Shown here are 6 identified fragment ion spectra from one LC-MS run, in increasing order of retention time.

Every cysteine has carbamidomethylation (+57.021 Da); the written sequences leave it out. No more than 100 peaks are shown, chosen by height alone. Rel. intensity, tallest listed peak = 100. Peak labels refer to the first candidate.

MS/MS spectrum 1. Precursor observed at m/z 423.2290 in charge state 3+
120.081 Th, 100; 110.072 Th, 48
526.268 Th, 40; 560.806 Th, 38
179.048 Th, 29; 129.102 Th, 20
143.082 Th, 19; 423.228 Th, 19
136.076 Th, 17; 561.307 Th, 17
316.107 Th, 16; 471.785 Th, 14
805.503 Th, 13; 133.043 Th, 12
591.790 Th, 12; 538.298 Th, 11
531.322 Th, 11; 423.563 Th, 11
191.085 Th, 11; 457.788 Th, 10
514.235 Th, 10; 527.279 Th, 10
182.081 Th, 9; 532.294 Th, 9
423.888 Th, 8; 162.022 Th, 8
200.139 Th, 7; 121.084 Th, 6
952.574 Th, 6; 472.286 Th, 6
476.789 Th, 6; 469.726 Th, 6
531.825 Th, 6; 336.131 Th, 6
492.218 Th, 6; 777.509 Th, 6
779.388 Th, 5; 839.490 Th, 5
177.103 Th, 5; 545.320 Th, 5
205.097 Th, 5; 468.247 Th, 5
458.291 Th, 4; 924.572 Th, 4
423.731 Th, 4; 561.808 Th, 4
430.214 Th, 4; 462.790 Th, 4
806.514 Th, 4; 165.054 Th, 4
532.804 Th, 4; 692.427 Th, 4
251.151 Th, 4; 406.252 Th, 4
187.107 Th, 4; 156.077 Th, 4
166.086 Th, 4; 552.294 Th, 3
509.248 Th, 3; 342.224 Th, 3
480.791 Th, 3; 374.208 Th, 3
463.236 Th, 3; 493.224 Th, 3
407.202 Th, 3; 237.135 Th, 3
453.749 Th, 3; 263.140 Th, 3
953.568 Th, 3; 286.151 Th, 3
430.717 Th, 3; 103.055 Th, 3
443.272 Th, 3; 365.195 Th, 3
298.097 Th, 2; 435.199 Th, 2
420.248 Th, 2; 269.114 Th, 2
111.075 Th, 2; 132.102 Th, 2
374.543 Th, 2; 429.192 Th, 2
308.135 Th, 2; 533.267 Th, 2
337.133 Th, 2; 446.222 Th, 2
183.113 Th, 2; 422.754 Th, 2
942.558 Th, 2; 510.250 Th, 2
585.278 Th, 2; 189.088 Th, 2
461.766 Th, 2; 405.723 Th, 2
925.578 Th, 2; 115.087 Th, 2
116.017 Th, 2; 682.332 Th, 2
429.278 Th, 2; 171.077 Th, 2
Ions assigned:
110.072  imm. H
111.075  imm. H 13C
120.081  imm. F
121.084  imm. F 13C
133.043  imm. C(cam)
177.103  a2
179.048  y1
205.097  b2
251.151  int LH
298.097  y2-H2O
316.107  y2
342.224  int GKR
374.208  y10^3
374.543  y10^3 13C
420.248  b8^2
423.228  prec^3
423.563  prec^3 13C
429.192  y3
468.247  y8^2
476.789  b9^2
510.250  y4-H2O
532.294  y9^2
545.320  b10^2
552.294  y10-NH3^2
560.806  y10^2
561.307  y10^2 13C
561.808  y10^2 13C2
585.278  y5
682.332  y6
779.388  y7
839.490  b8
924.572  a9
925.578  a9 13C
952.574  b9
Likeliest peptide: FGKRPPGVLHC [firm, 99%]
Calculated mass: 1266.6655 Da; Protein's organism: Homo sapiens; Peptide ends: one end was not made by the enzyme

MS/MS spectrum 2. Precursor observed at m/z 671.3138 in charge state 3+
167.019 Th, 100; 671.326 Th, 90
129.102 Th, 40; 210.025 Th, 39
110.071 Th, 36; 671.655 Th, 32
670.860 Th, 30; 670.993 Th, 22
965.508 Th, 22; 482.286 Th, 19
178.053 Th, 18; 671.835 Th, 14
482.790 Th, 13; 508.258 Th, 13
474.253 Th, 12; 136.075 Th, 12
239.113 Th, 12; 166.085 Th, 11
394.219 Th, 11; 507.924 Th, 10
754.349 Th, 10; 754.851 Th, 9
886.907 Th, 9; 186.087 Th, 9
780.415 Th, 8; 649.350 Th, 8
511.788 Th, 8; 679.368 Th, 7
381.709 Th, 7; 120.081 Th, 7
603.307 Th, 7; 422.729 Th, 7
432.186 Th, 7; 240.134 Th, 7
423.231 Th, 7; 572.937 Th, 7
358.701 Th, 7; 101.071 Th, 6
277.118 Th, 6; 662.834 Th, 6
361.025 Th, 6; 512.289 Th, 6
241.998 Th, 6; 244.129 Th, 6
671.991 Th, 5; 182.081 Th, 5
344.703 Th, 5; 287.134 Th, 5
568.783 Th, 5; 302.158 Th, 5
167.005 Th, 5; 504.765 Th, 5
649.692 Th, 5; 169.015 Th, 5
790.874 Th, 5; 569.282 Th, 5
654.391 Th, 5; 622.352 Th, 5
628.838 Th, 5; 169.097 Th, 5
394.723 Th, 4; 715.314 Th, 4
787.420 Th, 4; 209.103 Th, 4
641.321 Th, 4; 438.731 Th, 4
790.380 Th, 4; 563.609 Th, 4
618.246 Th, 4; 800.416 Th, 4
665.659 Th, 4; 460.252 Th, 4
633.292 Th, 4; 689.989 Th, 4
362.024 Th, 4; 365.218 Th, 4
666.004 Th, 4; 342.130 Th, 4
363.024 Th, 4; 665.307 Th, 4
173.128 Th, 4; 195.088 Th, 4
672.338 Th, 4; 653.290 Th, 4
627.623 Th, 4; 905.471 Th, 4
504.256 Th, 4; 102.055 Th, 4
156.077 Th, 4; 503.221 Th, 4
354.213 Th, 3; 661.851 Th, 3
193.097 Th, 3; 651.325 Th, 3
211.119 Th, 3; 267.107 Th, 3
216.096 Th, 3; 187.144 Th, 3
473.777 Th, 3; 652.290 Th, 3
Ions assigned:
101.071  imm. Q
102.055  imm. E
110.071  imm. H
120.081  imm. F
136.075  imm. Y
166.085  y1
211.119  a2
239.113  b2
277.118  y2-H2O
302.158  b5^2
358.701  b6^2
394.219  b7^2
394.723  b7^2 13C
422.729  b8^2
423.231  b8^2 13C
432.186  y3
503.221  y4
504.256  b9^2
568.783  b10^2
569.282  b10^2 13C
603.307  b5
618.246  y5
754.349  b13^2
754.851  b13^2 13C
787.420  b7
Likeliest peptide: THARHLAGYEQQDAHEF picked at isotope +2 [firm, 99%]
Calculated mass: 2008.9140 Da; Protein's organism: Homo sapiens

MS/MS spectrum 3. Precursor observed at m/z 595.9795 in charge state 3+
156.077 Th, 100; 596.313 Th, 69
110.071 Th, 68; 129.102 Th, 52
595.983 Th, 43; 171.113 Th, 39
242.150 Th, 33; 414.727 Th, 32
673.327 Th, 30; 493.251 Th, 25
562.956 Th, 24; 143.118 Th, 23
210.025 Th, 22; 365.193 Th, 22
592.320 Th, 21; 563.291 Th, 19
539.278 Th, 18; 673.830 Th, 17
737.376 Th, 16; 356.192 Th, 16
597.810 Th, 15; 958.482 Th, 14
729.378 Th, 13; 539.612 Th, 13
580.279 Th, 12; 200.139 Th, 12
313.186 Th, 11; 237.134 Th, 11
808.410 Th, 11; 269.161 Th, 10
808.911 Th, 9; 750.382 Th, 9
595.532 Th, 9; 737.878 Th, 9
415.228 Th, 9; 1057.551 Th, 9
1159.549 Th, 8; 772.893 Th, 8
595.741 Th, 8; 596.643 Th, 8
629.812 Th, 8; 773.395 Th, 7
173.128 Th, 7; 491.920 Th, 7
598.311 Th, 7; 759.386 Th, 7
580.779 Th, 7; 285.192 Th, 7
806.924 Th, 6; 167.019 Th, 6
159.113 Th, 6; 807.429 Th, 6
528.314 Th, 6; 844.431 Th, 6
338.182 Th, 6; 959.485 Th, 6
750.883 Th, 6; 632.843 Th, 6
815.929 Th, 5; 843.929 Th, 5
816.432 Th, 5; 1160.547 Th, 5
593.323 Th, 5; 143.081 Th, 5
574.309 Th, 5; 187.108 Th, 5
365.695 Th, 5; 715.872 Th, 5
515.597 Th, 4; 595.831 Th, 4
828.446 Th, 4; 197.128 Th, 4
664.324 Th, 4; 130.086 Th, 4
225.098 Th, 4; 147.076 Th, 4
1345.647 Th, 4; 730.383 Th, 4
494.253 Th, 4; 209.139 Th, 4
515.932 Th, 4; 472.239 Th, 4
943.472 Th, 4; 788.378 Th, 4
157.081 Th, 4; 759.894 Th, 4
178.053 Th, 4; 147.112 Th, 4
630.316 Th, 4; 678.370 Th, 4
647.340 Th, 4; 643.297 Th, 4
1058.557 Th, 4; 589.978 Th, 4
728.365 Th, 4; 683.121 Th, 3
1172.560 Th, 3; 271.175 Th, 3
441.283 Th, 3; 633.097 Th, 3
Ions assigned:
110.071  imm. H
143.081  int AA
143.118  a2
156.077  y1
157.081  y1 13C
159.113  int SV-CO
171.113  b2
187.108  int SV
200.139  int AK
209.139  int VH-CO
225.098  int HS
237.134  int VH
242.150  b3
269.161  y2
271.175  int AAK
285.192  a4
313.186  b4
338.182  y3-H2O
356.192  y3
365.193  y6^2
365.695  y6^2 13C
414.727  y7^2
415.228  y7^2 13C
441.283  b5
472.239  y8^2
493.251  y4
494.253  y4 13C
515.597  y14^3
515.932  y14^3 13C
528.314  b6
539.278  y15^3
539.612  y15^3 13C
562.956  y16^3
563.291  y16^3 13C
574.309  y5-H2O
580.279  y10^2
580.779  y10^2 13C
589.978  prec-H2O^3
592.320  y5
593.323  y5 13C
595.983  prec^3
596.313  prec^3 13C
596.643  prec^3 13C2
597.810  b12^2
598.311  b12^2 13C
629.812  y11^2
630.316  y11^2 13C
647.340  b13^2
664.324  y12-H2O^2
673.327  y12^2
673.830  y12^2 13C
715.872  b14^2
728.365  y13-H2O^2
729.378  y6
730.383  y6 13C
737.376  y13^2
737.878  y13^2 13C
750.382  b15-H2O^2
750.883  b15-H2O^2 13C
759.386  b15^2
759.894  b15^2 13C
772.893  y14^2
773.395  y14^2 13C
806.924  b16-H2O^2
807.429  b16-H2O^2 13C
808.410  y15^2
808.911  y15^2 13C
815.929  b16^2
816.432  b16^2 13C
828.446  y7
843.929  y16^2
844.431  y16^2 13C
943.472  y8
958.482  b10
959.485  b10 13C
1057.551  b11
1058.557  b11 13C
1159.549  y10
1160.547  y10 13C
1345.647  y12
Likeliest peptide: VAAAKSVSEDVHVHSLH [firm, 99%]
Calculated mass: 1784.9169 Da; Protein's organism: Homo sapiens; Peptide ends: one end was not made by the enzyme

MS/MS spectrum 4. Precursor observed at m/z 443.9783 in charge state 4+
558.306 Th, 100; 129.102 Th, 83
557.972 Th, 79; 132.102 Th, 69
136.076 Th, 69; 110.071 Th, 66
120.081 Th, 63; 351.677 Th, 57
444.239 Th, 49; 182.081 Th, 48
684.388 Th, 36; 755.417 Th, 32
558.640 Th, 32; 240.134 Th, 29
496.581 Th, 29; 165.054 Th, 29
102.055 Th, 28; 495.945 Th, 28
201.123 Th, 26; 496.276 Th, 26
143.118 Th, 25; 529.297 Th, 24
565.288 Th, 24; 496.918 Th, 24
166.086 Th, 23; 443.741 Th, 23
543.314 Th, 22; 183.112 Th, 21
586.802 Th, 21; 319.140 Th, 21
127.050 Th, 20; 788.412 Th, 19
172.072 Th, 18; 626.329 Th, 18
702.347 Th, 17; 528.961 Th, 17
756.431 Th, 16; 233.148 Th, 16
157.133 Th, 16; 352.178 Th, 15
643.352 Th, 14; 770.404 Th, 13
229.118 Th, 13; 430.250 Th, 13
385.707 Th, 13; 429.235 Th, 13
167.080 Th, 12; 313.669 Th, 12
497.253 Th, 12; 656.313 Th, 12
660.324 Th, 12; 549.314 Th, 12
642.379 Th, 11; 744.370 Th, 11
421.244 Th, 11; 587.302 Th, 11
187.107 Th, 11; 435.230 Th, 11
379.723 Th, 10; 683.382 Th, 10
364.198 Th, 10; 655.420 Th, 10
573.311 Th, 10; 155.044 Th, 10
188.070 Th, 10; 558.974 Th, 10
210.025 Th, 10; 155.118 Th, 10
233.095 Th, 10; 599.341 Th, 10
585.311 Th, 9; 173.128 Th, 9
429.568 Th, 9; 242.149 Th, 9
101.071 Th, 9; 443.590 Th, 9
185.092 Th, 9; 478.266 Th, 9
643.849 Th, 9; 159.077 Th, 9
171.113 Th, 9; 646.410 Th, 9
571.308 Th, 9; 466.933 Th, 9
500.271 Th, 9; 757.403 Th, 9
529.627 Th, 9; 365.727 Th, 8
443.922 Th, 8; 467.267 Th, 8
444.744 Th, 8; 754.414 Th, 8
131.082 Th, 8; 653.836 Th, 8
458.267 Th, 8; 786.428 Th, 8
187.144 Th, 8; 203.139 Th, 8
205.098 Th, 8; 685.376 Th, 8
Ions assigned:
101.071  imm. Q
110.071  imm. H
136.076  imm. Y
155.044  b2-NH3
172.072  b2
182.081  y1
319.140  y2
429.235  y11^3
429.568  y11^3 13C
496.581  y13^3
496.918  y13^3 13C
497.253  y4-H2O
586.802  y10^2
587.302  y10^2 13C
643.352  y11^2
643.849  y11^2 13C
744.370  y13^2
Likeliest peptide: GNISDLGKGRQMPVHY picked at isotope +1 [good, 90%]
Calculated mass: 1770.8835 Da; Protein's organism: Homo sapiens

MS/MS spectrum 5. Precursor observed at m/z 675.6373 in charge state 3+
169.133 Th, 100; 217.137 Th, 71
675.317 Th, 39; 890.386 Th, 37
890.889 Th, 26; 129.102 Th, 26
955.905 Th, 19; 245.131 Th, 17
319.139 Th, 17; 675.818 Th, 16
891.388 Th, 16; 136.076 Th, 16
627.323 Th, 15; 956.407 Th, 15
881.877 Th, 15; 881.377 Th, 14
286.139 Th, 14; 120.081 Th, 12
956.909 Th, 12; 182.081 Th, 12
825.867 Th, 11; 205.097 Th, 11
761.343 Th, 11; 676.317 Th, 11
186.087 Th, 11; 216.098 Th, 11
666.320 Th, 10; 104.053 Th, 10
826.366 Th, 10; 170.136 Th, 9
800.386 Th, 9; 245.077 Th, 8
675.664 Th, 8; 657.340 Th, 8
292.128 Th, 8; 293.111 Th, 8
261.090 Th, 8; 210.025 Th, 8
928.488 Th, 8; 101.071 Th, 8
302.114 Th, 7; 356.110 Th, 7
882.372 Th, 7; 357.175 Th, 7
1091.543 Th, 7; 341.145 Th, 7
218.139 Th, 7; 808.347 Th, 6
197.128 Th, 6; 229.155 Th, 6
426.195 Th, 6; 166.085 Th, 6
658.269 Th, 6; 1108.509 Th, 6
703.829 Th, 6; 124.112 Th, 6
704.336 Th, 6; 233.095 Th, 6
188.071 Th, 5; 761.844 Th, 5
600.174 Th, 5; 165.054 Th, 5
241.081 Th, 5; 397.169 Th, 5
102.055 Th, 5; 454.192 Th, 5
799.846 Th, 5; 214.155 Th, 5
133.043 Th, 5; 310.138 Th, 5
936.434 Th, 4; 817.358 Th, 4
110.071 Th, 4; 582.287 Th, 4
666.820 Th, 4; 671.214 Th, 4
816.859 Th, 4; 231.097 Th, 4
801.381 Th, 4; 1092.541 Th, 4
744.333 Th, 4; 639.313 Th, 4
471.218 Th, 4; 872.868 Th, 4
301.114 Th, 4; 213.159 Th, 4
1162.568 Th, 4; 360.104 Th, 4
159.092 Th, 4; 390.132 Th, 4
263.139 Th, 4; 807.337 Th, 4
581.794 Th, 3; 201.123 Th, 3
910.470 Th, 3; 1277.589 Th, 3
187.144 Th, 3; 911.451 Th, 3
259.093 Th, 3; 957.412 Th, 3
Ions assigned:
101.071  imm. Q
102.055  imm. E
104.053  imm. M
120.081  imm. F
136.076  imm. Y
182.081  y1
217.137  a2
218.139  a2 13C
245.131  b2
292.128  y2-H2O
293.111  y2-NH3
310.138  y2
360.104  int DED
390.132  int MEE
397.169  y3
581.794  y9^2
639.313  y10^2
703.829  y11^2
704.336  y11^2 13C
761.343  y12^2
761.844  y12^2 13C
800.386  y6
816.859  y13-H2O^2
817.358  y13-H2O^2 13C
825.867  y13^2
826.366  y13^2 13C
881.377  y14-H2O^2
881.877  y14-H2O^2 13C
882.372  y14-H2O^2 13C2
890.386  y14^2
890.889  y14^2 13C
891.388  y14^2 13C2
910.470  y7-H2O
911.451  y7-NH3
928.488  y7
955.905  y15^2
956.407  y15^2 13C
956.909  y15^2 13C2
957.412  y15^2 13C3
1091.543  y8
1092.541  y8 13C
1162.568  y9
1277.589  y10
Likeliest peptide: LMEEDEDAYKKQFSQY picked at isotope +1 [firm, 99%]
Calculated mass: 2022.8881 Da; Protein's organism: Homo sapiens

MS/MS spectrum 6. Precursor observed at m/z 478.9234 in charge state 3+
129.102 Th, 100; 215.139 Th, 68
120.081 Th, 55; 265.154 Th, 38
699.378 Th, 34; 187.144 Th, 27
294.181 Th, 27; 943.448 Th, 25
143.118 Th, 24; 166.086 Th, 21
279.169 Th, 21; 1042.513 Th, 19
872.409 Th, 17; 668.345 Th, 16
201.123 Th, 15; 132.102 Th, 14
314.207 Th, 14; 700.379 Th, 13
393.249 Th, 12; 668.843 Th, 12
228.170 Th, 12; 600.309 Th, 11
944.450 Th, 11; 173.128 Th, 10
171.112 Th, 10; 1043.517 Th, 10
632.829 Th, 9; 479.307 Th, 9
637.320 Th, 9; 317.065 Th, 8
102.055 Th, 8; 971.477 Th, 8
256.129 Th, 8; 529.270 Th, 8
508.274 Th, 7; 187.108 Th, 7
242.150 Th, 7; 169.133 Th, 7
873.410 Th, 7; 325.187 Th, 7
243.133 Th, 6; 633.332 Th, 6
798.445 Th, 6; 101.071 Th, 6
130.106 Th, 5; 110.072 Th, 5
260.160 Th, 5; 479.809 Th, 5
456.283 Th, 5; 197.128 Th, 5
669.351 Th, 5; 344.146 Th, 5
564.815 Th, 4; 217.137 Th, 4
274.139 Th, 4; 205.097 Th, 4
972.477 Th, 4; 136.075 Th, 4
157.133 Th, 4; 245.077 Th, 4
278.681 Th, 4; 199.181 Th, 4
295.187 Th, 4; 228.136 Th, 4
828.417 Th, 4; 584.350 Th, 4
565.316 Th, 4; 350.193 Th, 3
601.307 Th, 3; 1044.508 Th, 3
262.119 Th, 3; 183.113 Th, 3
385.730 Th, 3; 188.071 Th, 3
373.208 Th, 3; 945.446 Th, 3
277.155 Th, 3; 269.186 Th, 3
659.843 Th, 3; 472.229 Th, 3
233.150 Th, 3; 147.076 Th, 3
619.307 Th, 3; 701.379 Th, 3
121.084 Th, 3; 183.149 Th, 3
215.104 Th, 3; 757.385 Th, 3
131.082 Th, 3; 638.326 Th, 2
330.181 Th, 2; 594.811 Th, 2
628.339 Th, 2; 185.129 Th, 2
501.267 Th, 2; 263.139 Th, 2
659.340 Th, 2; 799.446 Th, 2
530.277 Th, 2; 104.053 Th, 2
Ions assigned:
102.055  imm. E
120.081  imm. F
121.084  imm. F 13C
143.118  a2
166.086  y1
171.112  b2
197.128  y3^2
277.155  y2-NH3
294.181  y2
295.187  y2 13C
344.146  int DVE
350.193  b7^2
393.249  y3
508.274  y4
584.350  b6
619.307  y5-H2O
632.829  y11^2
633.332  y11^2 13C
637.320  y5
638.326  y5 13C
659.340  y12-H2O^2
659.843  y12-H2O^2 13C
668.345  y12^2
668.843  y12^2 13C
699.378  b7
700.379  b7 13C
701.379  b7 13C2
798.445  b8
799.446  b8 13C
1042.513  b10
1043.517  b10 13C
Likeliest peptide: VASRGLDVEDVKF [firm, 99%]
Calculated mass: 1433.7514 Da; Peptide ends: one end was not made by the enzyme

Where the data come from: Sample species: Homo sapiens. Conditions of this sample: material: prefrontal cortex, sarkosyl-insoluble filament extract; clinical group: FTLD-TDP type C; extract: sarkosyl-insoluble, chymotrypsin digest; fraction: 2. The peptides come from proteins digested with chymotrypsin. For these measurements the instrument was Q Exactive Plus and fragmentation was done by HCD.